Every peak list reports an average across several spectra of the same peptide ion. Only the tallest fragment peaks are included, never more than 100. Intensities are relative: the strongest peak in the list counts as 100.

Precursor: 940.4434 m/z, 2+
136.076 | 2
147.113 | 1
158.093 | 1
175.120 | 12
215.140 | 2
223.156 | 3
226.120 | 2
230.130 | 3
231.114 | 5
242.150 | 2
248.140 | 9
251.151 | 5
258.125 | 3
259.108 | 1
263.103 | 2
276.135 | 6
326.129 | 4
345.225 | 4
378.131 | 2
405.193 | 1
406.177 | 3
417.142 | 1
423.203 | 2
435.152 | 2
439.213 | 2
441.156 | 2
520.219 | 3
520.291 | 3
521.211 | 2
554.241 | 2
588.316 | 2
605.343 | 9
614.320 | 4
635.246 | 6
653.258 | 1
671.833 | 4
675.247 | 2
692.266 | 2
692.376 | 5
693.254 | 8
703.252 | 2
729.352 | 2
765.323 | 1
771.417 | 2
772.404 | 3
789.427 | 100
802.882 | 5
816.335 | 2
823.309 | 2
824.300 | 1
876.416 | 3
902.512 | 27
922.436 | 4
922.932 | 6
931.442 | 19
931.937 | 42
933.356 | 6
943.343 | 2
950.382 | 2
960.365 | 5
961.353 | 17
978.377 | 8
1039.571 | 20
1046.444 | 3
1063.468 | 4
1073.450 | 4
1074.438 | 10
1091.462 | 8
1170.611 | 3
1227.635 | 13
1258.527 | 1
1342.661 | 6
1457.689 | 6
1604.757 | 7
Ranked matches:
* QFFDDGMHLPSPYGIR | 0.99
Modifications: none; Elemental formula: C86H122N22O24S; Protein: Aerobic glycerol-3-phosphate dehydrogenase (glpD, P13035); Residues: 212-227; Species: Escherichia coli; Order not shown by the fragments: P12-Y13, G14-I15
Labelled peaks:
y1 +R	175.120
y3 +GI	345.225
y5 +PY	605.343
y6 +S	692.376
y7 +P	789.427
y8 +L	902.512
y9 +H	1039.571
y9 2+	520.291
y10 +M	1170.611
y11 +G	1227.635
y11 2+	614.320
y12 +D	1342.661
y12 2+	671.833
y13 +D	1457.689
y13 2+	729.352
y14 +F	1604.757
y14 2+	802.882
y15 2+ +F	876.416
b2 +QF	276.135
b3 +F	423.203
b5 +DD	653.258
b8 +GMH	978.377
b9 +L	1091.462
y1-NH3	158.093
y5-NH3	588.316
y7-H2O	771.417
y7-NH3	772.404
b2-H2O	258.125
b2-NH3	259.108
b3-H2O	405.193
b3-NH3	406.177
b4-H2O	520.219
b5-H2O	635.246
b6-H2O	692.266
b6-NH3	693.254
b7-H2O	823.309
b7-NH3	824.300
b8-H2O	960.365
b8-NH3	961.353
b9-H2O	1073.450
b9-NH3	1074.438
b11-NH3	1258.527
a2	248.140
a8	950.382
a9	1063.468
precursor-H2O 2+	931.442
precursor-NH3 2+	931.937
int(HL-CO)	223.156
int(HL)	251.151
int(FD)	263.103
int(GMH)	326.129
int(FDD)	378.131
int(FDDG)	435.152
int(GMHL)	439.213
int(DGMH)	441.156
Y immonium	136.076

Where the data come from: The biological material was derived from Escherichia coli. Precursors were fragmented using HCD.